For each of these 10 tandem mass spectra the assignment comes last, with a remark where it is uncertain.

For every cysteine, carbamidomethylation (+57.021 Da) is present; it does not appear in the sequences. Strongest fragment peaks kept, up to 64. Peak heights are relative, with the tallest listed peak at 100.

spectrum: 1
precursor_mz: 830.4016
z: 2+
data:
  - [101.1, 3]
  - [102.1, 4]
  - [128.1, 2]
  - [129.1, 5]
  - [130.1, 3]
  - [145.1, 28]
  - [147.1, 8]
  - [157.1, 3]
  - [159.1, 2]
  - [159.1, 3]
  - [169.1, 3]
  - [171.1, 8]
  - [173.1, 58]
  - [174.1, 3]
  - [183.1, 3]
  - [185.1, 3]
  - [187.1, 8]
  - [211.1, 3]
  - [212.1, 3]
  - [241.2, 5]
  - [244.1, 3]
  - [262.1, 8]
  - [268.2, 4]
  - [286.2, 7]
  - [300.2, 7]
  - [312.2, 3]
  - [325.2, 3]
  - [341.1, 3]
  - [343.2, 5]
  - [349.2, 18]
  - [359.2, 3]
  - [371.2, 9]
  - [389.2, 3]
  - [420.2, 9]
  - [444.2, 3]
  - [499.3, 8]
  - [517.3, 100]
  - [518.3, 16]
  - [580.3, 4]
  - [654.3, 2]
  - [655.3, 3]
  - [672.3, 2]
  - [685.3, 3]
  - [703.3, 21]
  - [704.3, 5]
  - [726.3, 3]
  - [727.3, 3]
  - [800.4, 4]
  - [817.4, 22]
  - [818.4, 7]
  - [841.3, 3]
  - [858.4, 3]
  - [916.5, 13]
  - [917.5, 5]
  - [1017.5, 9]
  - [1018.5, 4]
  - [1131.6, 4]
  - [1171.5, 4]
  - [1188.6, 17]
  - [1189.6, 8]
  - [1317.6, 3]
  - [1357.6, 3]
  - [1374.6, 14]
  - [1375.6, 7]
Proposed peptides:
1. GDLGQLM(+15.99)Y(+79.97)AGKSVPK: medium
2. GDLGQLM(+15.99)YAGKS(+79.97)VPK: very low
Positional isomers that this scan does not fully resolve.
Peak identities (best match): y1-18 (129.1); a2 (145.1); y1 (147.1); b2 (173.1); y2 (244.1); b3-18 (268.2); b3 (286.2); a7 (703.3); a9 (1017.5); y10-18 (1171.5); y10 (1189.6); y12-17 (1357.6); y12 (1374.6); y12 isotope (1375.6)

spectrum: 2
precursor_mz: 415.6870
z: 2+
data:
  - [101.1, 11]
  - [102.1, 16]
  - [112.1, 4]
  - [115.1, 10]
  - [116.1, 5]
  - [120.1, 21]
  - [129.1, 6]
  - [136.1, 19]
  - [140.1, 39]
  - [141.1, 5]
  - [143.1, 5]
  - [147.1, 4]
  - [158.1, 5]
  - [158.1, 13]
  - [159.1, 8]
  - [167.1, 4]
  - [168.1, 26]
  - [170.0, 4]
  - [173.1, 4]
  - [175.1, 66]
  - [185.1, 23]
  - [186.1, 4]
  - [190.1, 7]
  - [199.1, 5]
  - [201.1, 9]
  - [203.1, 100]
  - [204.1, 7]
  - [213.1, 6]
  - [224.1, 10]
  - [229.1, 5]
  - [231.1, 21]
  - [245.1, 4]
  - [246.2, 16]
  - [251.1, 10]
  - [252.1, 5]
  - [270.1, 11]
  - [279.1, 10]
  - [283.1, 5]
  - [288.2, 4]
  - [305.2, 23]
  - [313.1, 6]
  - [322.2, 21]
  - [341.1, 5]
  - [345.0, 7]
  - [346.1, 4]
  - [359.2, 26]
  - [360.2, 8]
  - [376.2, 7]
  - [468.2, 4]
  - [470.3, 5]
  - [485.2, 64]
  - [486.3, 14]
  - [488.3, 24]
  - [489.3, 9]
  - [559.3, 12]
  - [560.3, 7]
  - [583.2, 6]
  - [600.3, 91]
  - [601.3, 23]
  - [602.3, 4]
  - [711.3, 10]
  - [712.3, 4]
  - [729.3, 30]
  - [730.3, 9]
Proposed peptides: not identified

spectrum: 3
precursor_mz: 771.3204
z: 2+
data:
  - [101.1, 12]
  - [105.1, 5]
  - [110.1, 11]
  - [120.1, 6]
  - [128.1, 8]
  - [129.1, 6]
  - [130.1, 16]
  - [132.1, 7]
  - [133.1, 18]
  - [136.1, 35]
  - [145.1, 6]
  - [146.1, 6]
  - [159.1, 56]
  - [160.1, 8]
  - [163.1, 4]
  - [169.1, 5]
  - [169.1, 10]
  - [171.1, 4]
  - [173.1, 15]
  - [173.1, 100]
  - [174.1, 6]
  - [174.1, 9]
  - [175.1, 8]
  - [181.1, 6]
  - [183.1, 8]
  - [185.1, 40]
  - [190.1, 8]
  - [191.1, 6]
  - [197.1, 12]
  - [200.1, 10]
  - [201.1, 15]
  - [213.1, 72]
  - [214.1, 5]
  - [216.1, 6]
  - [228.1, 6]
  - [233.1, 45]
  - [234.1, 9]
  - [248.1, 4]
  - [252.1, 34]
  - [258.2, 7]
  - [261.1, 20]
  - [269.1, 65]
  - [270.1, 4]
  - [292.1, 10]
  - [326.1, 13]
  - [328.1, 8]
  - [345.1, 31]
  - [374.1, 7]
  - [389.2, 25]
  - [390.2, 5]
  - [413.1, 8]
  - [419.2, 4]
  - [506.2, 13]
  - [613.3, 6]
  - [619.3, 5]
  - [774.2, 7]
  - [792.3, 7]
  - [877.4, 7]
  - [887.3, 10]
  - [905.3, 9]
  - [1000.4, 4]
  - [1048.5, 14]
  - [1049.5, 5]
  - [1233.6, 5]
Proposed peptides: none found

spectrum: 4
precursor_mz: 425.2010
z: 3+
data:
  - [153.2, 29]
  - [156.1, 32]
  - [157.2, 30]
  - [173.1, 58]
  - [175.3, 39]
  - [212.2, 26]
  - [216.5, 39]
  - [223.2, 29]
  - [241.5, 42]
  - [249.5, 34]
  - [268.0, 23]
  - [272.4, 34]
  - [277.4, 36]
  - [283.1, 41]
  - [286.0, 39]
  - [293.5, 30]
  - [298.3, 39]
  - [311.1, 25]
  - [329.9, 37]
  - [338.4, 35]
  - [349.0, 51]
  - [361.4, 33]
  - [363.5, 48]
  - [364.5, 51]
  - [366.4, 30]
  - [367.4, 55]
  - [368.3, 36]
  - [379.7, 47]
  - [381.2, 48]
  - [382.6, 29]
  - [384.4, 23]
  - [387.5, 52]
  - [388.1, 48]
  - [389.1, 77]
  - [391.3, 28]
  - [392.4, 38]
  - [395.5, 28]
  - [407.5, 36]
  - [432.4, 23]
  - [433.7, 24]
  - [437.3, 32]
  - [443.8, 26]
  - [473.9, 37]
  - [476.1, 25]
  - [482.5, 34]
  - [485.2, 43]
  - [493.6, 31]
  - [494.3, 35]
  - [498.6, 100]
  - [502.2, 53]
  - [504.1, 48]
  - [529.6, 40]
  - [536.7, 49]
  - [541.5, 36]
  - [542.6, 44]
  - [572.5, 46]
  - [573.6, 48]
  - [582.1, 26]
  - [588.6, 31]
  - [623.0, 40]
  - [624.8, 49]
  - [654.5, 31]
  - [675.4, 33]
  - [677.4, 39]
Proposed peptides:
1. NWQS(+79.97)SLISTR isolated at M+2: medium
2. NWQSS(+79.97)LISTR isolated at M+2: very low
3. N(+0.98)WQS(+79.97)SLISTR isolated at M+1: very low
Peak identities (best match): y1 (175.3); prec-98^3 (392.4); y4 (476.1)

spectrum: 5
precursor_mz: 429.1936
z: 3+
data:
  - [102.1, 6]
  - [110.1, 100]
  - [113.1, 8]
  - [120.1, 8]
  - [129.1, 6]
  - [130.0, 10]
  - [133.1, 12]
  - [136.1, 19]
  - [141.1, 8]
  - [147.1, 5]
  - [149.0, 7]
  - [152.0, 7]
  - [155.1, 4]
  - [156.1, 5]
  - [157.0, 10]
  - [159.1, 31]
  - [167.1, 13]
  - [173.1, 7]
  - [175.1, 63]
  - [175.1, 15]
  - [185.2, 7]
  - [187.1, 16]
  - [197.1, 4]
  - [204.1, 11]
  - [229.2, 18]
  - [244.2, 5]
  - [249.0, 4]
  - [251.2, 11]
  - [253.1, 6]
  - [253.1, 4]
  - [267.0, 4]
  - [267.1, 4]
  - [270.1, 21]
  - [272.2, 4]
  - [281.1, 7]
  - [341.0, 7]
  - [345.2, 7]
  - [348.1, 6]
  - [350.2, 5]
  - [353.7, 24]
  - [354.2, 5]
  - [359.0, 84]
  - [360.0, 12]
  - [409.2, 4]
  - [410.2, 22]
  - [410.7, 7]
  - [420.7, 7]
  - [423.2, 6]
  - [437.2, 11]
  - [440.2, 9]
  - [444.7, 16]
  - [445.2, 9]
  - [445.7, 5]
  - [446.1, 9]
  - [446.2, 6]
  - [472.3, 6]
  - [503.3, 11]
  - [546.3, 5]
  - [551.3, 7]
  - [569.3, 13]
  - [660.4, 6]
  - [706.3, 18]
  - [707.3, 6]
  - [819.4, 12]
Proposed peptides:
1. QT(+79.97)RIS(+79.97)VHQR isolated at M+1: fairly high
Calculated monoisotopic mass: 1283.5537 Da
Peak identities: Imm-H (110.1); y1-18 (157.0); y1 (175.1); y4^2 (270.1); y5^2 (353.7); y6^2 (410.2); y3 (440.2); y5 (706.3); y5 isotope (707.3); y6 (819.4)

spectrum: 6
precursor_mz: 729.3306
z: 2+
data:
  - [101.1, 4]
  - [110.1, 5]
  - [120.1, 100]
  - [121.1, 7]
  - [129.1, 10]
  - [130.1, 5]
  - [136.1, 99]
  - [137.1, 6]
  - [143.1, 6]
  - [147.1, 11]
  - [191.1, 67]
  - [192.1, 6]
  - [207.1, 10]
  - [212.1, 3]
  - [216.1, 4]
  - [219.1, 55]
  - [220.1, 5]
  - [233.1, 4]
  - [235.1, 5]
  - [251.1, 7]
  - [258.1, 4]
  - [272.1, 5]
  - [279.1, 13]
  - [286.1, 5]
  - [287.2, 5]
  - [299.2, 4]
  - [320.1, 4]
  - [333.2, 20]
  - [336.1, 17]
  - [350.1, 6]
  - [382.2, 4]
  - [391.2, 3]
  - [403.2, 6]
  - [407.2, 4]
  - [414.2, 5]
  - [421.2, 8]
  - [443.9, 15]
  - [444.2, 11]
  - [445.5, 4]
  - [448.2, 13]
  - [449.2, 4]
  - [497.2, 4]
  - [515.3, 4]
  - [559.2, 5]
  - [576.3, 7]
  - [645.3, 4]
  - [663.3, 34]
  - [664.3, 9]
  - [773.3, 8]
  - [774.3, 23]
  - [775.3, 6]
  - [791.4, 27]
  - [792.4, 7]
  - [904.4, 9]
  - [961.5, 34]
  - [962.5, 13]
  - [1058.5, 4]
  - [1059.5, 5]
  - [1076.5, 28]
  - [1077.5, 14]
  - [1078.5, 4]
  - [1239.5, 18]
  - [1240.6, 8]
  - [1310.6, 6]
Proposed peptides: unknown

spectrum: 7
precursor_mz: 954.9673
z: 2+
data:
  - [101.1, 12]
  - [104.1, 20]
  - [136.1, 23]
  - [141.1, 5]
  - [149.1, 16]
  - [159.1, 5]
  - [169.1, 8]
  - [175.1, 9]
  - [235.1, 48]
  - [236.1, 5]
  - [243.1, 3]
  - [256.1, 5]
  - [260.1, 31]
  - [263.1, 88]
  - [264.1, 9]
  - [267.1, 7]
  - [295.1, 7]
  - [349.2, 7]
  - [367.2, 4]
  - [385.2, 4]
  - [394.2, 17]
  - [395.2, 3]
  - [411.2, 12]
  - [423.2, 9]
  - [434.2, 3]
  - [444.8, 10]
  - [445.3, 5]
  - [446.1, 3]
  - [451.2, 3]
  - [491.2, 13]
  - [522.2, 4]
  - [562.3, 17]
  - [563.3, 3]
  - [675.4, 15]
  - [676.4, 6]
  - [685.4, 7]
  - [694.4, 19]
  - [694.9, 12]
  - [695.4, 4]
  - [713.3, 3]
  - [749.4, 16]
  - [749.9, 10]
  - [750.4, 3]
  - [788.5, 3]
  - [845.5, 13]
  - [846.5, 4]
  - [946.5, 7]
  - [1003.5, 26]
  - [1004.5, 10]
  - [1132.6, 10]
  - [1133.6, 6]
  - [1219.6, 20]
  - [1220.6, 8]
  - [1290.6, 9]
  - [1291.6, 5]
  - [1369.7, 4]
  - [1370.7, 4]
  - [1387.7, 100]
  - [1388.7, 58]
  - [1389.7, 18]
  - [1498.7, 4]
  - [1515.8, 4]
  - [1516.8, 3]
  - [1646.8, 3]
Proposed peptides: unknown

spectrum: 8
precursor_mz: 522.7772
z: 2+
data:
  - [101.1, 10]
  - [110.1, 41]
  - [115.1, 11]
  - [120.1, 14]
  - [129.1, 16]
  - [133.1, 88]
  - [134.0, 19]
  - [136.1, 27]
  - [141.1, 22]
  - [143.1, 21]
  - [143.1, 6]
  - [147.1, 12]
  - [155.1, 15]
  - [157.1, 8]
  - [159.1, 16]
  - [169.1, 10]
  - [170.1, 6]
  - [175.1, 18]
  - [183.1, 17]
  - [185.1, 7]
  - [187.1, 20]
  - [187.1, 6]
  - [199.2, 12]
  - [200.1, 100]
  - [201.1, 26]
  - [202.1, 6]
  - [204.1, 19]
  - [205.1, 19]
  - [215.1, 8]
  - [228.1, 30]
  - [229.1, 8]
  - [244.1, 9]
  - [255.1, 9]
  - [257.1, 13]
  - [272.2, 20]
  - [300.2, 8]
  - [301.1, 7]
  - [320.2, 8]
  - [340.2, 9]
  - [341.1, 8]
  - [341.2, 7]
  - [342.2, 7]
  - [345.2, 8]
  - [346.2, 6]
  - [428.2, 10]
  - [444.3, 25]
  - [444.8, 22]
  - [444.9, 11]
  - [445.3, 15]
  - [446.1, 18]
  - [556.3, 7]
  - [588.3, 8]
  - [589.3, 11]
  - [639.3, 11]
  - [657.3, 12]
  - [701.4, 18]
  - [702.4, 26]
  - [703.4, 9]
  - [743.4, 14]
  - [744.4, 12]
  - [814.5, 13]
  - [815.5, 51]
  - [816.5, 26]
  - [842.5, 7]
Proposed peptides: unknown

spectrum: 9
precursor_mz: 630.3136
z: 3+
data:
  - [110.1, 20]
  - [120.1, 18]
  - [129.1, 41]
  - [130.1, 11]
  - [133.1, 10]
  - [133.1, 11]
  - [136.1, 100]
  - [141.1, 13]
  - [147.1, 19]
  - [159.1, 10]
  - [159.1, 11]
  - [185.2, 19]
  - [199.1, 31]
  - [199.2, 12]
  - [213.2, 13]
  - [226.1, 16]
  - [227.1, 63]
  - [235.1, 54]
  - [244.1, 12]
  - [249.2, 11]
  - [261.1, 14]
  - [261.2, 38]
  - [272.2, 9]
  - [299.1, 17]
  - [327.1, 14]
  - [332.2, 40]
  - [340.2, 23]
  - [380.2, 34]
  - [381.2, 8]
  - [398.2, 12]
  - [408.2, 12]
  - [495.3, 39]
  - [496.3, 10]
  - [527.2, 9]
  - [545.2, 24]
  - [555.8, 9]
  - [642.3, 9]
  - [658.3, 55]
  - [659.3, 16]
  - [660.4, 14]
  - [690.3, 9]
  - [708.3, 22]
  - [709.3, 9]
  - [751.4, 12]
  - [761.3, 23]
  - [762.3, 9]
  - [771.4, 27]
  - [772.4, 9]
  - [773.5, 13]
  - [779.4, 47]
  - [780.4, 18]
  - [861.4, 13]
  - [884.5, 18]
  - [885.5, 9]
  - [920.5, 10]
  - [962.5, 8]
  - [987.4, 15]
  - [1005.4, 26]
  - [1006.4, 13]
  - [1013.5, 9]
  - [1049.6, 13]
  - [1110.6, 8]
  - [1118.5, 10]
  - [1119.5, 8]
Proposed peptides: no peptide assigned

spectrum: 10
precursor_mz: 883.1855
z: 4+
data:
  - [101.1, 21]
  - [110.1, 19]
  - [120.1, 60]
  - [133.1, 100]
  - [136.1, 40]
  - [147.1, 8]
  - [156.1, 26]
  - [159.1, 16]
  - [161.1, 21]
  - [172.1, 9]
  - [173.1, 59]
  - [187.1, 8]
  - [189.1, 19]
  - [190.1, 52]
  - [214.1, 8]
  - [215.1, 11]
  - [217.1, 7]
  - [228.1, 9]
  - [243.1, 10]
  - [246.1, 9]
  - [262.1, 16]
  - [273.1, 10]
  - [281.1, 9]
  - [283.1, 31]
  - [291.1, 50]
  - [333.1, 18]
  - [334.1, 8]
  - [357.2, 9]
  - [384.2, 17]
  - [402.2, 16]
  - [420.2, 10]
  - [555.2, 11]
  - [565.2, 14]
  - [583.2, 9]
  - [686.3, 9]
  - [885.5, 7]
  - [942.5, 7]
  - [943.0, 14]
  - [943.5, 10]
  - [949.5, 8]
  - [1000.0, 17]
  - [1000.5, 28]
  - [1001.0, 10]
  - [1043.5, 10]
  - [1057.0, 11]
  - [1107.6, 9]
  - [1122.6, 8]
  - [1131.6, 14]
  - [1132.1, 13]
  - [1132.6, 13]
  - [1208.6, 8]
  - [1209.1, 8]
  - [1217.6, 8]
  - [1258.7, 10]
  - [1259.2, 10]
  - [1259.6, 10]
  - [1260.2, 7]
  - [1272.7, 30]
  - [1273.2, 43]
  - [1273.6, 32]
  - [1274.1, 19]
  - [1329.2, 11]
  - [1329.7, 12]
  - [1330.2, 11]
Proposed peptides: none found

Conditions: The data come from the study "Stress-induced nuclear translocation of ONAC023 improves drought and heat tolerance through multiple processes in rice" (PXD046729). The sample derives from Oryza sativa. The study asks how the rice NAC transcription factor ONAC023 is moved into the nucleus under drought and heat stress. Anti-FLAG immunoprecipitation followed by mass spectrometry was done on seedlings of a line overexpressing FLAG-tagged ONAC023 and on wild-type seedlings, after drought or heat stress, in two repeats, to find interacting proteins. The spectra were recorded on LTQ Orbitrap Velos. Fragments were measured at unit resolution, so match them within 0.5 m/z.